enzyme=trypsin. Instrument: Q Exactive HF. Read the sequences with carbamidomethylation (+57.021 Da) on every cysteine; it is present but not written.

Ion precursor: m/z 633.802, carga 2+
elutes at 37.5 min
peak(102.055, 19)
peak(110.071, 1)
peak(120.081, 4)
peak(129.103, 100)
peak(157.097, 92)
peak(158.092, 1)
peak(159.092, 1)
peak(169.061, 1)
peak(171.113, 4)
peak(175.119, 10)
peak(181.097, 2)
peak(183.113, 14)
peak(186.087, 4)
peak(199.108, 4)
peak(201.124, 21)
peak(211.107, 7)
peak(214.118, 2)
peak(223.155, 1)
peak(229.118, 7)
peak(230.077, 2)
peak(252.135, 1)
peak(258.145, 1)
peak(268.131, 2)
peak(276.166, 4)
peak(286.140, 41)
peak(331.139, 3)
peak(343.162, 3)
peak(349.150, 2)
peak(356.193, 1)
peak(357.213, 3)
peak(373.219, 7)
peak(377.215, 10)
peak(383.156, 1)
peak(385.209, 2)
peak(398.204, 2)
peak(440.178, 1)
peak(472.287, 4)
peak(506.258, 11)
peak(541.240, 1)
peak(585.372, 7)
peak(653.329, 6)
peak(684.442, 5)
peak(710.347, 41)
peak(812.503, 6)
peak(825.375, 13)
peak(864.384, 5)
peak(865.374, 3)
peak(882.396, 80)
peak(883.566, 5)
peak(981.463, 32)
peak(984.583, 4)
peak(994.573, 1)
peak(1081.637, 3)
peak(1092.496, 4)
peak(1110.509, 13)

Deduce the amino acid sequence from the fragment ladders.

A neutral mass of 1265.589 Da follows from the precursor at m/z 633.802 with charge 2+.

The y ladder begins at 19.018 (water plus a proton) and is read from the C-terminus:
y1 175.119: +156.101 = R
y2 276.166: +101.047 = T
y3 377.215: +101.049 = T
y4 506.258: +129.043 = E
y5 653.329: +147.071 = F
y6 710.347: +57.018 = G
y7 825.375: +115.028 = D
y8 882.396: +57.021 = G
y9 981.463: +99.067 = V
y10 1110.509: +129.046 = E
Interval from the last y ion to the full peptide (MH+): 156.09 = a mass that would fit R, or G + V

b ladder, read from the N-terminal end, beginning with a proton (1.007):
b(n) 157.097: +156.090 = a mass that would fit R, or G + V
b(n) 286.140: +129.043 = E
b(n) 385.209: +99.069 = V
b(n) 1092.496: +707.287 = unidentified residues
What remains between the final b ion and the whole peptide (MH+, less water)? 156.09 = R

From these steps alone: [gap 156.090]EVGDGFETTR.

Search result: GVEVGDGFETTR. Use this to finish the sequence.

GV accounts for the 156.090 gap (calc. 156.090).
Calculated mass 1265.589 Da; observed 1265.589 Da.

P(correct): 99%
Annotation: y1 at 175.12; y2 at 276.17; y3 at 377.22; y4 at 506.26; y5 at 653.33; y6 at 710.35; y7 at 825.38; y8 at 882.40; y9 at 981.46; y10 at 1110.51; b2 at 157.10; b3 at 286.14; b4 at 385.21; b11 at 1092.50; y1-NH3 at 158.09; y8-H2O at 864.38; y8-NH3 at 865.37; b3-H2O at 268.13; a2 at 129.10; a3 at 258.15; a4 at 357.21; internal VE-CO at 201.12; internal VE-H2O at 211.11; internal VE at 229.12; internal GDG at 230.08; imm(E) at 102.06; imm(F) at 120.08